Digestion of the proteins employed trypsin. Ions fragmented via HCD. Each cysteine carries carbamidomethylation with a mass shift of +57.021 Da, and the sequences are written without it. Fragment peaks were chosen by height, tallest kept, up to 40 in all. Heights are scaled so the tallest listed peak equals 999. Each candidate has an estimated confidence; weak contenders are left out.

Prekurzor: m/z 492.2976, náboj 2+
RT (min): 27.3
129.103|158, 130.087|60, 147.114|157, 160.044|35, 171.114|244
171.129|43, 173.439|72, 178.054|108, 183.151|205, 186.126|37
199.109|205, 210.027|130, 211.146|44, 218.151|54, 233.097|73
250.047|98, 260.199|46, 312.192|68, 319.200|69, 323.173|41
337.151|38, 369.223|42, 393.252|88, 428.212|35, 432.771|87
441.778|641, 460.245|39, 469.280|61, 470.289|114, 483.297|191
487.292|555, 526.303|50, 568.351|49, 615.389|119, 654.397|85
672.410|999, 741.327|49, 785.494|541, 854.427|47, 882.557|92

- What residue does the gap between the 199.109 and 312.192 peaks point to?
  gap=113.083; residue=leucine or isoleucine (L/I); residue mass=113.084

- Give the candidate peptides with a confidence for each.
  1. TPIGKPATAK - 0.99

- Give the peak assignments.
  129.103  y1-H2O
130.087  y1-NH3
147.114  y1
171.114  a2
183.151  int PI-CO
186.126  int GK
199.109  b2
211.146  int PI
218.151  y2
312.192  b3
319.200  y3
393.252  y8(2+)
432.771  y9-H2O(2+)
441.778  y9(2+)
469.280  y5-H2O
483.297  prec-H2O(2+)
487.292  y5
615.389  y6
654.397  y7-H2O
672.410  y7
785.494  y8

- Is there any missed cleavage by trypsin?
  It has none.

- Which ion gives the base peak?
  The annotation at m/z 672.410 is y7, which stands for the last 7 residues (GKPATAK), charge 1+.

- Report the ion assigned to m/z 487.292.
  Peak at m/z 487.292, assigned y5: the last 5 residues (PATAK), charge 1+.